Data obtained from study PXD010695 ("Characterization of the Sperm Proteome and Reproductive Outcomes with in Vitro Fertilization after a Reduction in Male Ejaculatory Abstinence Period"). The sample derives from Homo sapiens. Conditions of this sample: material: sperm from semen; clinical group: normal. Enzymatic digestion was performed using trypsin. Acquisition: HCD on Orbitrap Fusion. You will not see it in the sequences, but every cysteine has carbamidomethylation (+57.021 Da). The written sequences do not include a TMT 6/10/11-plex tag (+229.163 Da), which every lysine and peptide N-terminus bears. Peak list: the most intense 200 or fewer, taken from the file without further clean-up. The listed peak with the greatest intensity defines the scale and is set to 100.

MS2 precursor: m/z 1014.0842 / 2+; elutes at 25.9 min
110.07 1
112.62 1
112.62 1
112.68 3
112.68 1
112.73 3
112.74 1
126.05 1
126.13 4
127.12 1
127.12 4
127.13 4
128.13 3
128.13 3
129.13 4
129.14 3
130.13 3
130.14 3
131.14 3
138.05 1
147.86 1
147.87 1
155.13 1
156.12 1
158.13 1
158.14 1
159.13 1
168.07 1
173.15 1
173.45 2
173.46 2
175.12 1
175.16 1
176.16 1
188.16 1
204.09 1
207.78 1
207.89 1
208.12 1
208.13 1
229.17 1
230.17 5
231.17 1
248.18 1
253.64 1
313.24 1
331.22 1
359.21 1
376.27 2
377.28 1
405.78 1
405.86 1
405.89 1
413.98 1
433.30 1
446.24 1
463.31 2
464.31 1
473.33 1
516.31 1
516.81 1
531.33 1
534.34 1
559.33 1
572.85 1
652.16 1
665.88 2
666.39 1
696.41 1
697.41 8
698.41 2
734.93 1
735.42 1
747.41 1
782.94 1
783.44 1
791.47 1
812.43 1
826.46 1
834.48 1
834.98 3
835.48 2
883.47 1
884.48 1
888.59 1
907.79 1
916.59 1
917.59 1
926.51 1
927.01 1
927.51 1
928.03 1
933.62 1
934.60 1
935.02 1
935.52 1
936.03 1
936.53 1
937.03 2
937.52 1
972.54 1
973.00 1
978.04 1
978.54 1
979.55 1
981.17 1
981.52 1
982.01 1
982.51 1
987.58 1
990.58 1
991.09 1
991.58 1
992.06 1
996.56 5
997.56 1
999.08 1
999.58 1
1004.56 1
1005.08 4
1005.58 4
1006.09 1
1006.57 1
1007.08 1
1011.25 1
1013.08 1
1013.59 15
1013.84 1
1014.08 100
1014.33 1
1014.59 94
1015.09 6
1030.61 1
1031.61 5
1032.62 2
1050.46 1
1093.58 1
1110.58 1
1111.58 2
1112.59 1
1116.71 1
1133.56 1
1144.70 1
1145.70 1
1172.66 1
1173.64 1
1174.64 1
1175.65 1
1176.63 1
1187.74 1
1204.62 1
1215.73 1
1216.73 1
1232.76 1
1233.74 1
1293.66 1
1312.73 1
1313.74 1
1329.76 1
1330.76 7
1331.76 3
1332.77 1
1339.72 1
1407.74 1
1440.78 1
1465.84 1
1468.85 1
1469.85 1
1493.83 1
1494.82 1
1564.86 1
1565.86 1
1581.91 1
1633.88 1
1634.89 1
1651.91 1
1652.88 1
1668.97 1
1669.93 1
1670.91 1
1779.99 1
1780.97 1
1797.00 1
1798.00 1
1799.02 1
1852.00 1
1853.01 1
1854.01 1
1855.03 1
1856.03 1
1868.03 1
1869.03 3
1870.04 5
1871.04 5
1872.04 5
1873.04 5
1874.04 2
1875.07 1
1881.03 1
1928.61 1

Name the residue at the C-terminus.
Lysine, written K.

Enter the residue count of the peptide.
Number of residues: 12.

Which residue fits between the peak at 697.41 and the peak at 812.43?
Observed difference: 115.02. Matching residue: aspartate (D). Residue mass: 115.03.

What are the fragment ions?
126.13 → reporter ion
127.12 → reporter ion
127.12 → reporter ion
127.13 → reporter ion
128.13 → reporter ion
128.13 → reporter ion
129.13 → reporter ion
129.14 → reporter ion
130.13 → reporter ion
130.14 → reporter ion
131.14 → reporter ion
230.17 → tag ion
231.17 → tag ion iso1
331.22 → a(1)
359.21 → b(1)
376.27 → y(1)
377.28 → y(1) iso1
446.24 → b(2)
463.31 → y(2)
464.31 → y(2) iso1
531.33 → a(3)
534.34 → y(3)
559.33 → b(3)
572.85 → b(6)^2
665.88 → b(8)^2
666.39 → b(8)^2 iso1
697.41 → y(4)
698.41 → y(4) iso1
734.93 → y(9)^2
735.42 → y(9)^2 iso1
747.41 → b(9)^2
782.94 → b(10)^2
783.44 → b(10)^2 iso1
791.47 → y(10)^2
812.43 → y(5)
826.46 → b(11)^2
834.98 → y(11)^2
835.48 → y(11)^2 iso1
883.47 → y(6)
884.48 → y(6) iso1
888.59 → a(4)
916.59 → b(4)
917.59 → b(4) iso1
978.54 → y(7)-H2O
979.55 → y(7)-H2O iso1
996.56 → y(7)
997.56 → y(7) iso1
1005.08 → prec-H2O^2
1005.58 → prec-H2O^2 iso1
1006.09 → prec-H2O^2 iso2
1014.08 → prec^2
1014.59 → prec^2 iso1
1015.09 → prec^2 iso2
1031.61 → b(5)
1032.62 → b(5) iso1
1093.58 → y(8)-H2O
1111.58 → y(8)
1112.59 → y(8) iso1
1116.71 → a(6)
1144.70 → b(6)
1145.70 → b(6) iso1
1187.74 → a(7)
1215.73 → b(7)
1216.73 → b(7) iso1
1313.74 → b(8)-NH3
1330.76 → b(8)
1331.76 → b(8) iso1
1332.77 → b(8) iso2
1465.84 → a(9)
1468.85 → y(9)
1469.85 → y(9) iso1
1493.83 → b(9)
1494.82 → b(9) iso1
1564.86 → b(10)
1565.86 → b(10) iso1
1581.91 → y(10)
1633.88 → b(11)-H2O
1634.89 → b(11)-H2O iso1
1651.91 → b(11)
1668.97 → y(11)

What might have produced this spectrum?
ESIKDLADYASK (almost certain, 99%)